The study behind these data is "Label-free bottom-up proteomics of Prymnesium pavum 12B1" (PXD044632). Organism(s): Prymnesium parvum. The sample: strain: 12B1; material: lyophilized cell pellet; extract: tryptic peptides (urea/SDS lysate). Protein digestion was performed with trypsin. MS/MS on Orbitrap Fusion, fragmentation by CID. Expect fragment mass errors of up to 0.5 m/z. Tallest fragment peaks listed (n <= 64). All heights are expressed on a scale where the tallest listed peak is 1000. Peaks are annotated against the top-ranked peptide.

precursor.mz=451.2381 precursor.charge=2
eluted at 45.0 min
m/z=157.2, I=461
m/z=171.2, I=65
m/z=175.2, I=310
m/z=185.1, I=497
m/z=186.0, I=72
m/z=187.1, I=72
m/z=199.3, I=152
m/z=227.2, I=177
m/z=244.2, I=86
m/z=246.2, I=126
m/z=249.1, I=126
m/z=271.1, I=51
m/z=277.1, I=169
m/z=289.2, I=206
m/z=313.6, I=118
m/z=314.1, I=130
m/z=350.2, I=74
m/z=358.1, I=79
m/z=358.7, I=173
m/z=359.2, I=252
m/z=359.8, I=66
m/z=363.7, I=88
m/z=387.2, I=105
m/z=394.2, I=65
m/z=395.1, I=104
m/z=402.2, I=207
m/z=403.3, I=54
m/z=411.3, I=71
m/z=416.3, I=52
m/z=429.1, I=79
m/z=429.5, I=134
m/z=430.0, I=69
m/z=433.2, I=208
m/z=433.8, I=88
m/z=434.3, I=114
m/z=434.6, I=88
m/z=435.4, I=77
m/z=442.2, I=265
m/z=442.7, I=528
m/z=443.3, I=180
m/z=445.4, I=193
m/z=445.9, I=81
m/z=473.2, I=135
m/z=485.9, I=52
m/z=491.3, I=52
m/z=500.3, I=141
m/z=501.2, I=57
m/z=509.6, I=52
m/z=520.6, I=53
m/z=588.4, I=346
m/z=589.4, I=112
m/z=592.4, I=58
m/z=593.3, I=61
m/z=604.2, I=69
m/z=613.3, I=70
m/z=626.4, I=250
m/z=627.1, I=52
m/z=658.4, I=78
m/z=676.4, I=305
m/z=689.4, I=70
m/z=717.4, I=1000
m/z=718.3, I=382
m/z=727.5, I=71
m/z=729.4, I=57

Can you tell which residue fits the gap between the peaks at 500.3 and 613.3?
The difference is 113.0, which corresponds to leucine or isoleucine (L/I), residue mass 113.1.

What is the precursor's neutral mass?
The expression (m/z − 1.00728) × 2 evaluates to 900.462 Da.

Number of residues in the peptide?
The peptide is 8 residues long.

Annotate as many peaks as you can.
* 157.2 = a2
* 175.2 = y1
* 185.1 = b2
* 271.1 = y2-H2O
* 289.2 = y2
* 314.1 = b3
* 359.2 = y6^2
* 402.2 = y3
* 403.3 = y3 isotope
* 411.3 = b4-H2O
* 442.7 = parent-H2O^2
* 473.2 = y4
* 500.3 = b5
* 501.2 = b5 isotope
* 588.4 = y5
* 589.4 = y5 isotope
* 613.3 = b6
* 717.4 = y6
* 718.3 = y6 isotope
* 727.5 = b7

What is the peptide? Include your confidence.
ALEDALNR
Probability: 0.99

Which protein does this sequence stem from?
Uncharacterized protein (AB1Y20_006072, A0AB34J181), residues 1742 to 1749.

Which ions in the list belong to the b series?
b2, b3, b5, b6 and b7.

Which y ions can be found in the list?
y1, y2, y3, y4, y5 and y6.